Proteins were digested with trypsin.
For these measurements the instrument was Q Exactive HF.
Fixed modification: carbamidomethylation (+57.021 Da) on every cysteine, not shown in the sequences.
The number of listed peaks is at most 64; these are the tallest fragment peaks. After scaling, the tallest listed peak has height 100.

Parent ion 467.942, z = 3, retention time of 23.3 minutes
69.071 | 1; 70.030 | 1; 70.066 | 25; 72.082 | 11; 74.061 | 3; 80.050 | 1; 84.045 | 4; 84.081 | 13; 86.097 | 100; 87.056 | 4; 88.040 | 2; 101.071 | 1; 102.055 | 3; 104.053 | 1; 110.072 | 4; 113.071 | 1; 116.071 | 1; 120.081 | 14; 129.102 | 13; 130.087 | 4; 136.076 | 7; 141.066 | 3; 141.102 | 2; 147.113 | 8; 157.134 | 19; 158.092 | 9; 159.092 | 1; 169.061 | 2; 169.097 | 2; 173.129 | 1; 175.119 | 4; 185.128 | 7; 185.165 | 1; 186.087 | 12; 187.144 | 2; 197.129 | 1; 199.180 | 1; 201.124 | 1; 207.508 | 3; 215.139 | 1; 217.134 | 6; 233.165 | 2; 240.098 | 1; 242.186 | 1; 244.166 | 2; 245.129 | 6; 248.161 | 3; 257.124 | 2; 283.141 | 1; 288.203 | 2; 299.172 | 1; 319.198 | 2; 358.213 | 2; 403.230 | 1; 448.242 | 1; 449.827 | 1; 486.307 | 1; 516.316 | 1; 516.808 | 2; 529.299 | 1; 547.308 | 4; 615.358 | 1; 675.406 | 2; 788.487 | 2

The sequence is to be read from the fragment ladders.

Precursor m/z 467.942, charge 3+, neutral mass 1400.804 Da.

y ladder, read from the C-terminal end, beginning with water plus a proton (19.018):
y1 147.113: +128.095 = K
y2 248.161: +101.048 = T
y3 319.198: +71.037 = A
y4 448.242: +129.044 = E
y5 547.308: +99.066 = V
y6 675.406: +128.098 = K
y7 788.487: +113.081 = L/I
From the last y ion to the intact peptide (MH+): 613.32 = an unresolved gap

b ladder (N-terminus first), start = proton (1.007):
b2 185.128: +184.121 = a mass that would fit A + L/I
b3 299.172: +114.044 = N

Between the cleavages of b 299.172 and y 788.487, by the precursor mass: 315.16 = an unresolved gap

The steps fix [gap 184.121]N[gap 315.16]LKVEATK, where a mass stands for residues that they leave open. L = Leu or Ile.

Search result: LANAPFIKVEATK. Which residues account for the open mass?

184.121 = LA (calculated 184.121)
315.16 = APF (calculated 315.158)
Calculated mass 1400.803 Da; observed 1400.804 Da.

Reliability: 99%
Ions assigned: 70.066 is imm P, 72.082 is imm V, 74.061 is y1^2+, 84.045 is imm E-H2O, 84.081 is imm K-NH3, 86.097 is imm L/I, 87.056 is imm N, 102.055 is imm E, 116.071 is y2-NH3^2+, 120.081 is imm F, 129.102 is y1-H2O, 130.087 is y1-NH3, 141.102 is int. AP-CO, 147.113 is y1, 157.134 is a2, 158.092 is int. AN-CO, 169.097 is int. AP, 185.128 is b2, 186.087 is int. AN, 217.134 is int. PF-CO, 242.186 is int. IK, 245.129 is int. PF, 248.161 is y2, 257.124 is int. ANA, 283.141 is int. NAP, 299.172 is b3, 319.198 is y3, 358.213 is int. PFI, 448.242 is y4, 486.307 is int. PFIK, 516.808 is y9^2+, 529.299 is y5-H2O, 547.308 is y5, 675.406 is y6, 788.487 is y7